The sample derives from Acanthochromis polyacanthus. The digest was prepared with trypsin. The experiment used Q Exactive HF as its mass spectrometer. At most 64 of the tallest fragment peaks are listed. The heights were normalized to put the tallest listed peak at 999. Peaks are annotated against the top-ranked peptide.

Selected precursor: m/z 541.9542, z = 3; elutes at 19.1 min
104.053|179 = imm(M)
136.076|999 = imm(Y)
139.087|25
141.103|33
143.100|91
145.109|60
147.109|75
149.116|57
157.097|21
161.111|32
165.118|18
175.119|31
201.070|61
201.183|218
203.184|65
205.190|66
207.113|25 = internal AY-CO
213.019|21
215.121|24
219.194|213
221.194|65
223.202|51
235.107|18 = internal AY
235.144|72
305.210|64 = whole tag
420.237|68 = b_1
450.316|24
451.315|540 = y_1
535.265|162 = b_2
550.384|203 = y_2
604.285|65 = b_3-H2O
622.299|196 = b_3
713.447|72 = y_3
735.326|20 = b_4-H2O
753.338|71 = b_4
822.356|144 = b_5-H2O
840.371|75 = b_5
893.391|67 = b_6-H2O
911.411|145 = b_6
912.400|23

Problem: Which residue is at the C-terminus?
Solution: Residue: lysine (K).

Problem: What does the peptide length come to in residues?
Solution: 9 residues in total.

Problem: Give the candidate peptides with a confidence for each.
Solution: [iTRAQ8plex]-DDSMSAYVK[iTRAQ8plex] (99%)

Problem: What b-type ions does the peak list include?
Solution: b1, b2, b3, b4, b5 and b6.

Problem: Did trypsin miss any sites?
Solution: Zero.

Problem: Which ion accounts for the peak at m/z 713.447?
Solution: The peak at m/z 713.447 is y_3: the last 3 residues (YVK), charge 1+.